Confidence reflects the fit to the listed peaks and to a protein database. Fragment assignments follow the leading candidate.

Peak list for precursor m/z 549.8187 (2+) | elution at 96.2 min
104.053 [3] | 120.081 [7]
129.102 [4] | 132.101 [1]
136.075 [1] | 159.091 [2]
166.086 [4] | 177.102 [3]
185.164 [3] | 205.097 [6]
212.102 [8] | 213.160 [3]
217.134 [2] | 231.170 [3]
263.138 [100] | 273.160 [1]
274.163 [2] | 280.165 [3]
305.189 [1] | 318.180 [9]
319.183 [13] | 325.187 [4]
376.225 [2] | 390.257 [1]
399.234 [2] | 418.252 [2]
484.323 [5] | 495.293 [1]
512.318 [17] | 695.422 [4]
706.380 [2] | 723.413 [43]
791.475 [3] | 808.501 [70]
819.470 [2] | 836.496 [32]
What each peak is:
166.086	y1
263.138	y2
376.225	y3
399.234	b3
512.318	b4
305.189	b5²⁺
723.413	b6
836.496	b7
495.293	b4-NH3
706.380	b6-NH3
819.470	b7-NH3
484.323	a4
695.422	a6
808.501	a7
212.102	PN internal
325.187	IPN internal
120.081	imm(F)
First choice: RELIPNIPF
ID confidence: very high
Theoretical neutral mass: 1097.6233 Da
Share of listed intensity explained: 82%
Bond coverage: 6 of 8
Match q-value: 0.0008
Protein's organism: Homo sapiens

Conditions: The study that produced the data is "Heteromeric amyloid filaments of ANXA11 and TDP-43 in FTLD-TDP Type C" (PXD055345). Species sampled: Homo sapiens. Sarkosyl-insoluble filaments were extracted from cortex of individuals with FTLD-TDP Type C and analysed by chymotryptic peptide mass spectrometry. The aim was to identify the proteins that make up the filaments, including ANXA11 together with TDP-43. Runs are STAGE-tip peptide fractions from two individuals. Recorded for this sample: material: prefrontal cortex, sarkosyl-insoluble filament extract; clinical group: FTLD-TDP type C; extract: sarkosyl-insoluble, chymotrypsin digest; fraction: 4. Enzyme used for proteolysis: chymotrypsin. Instrument: Q Exactive Plus, HCD.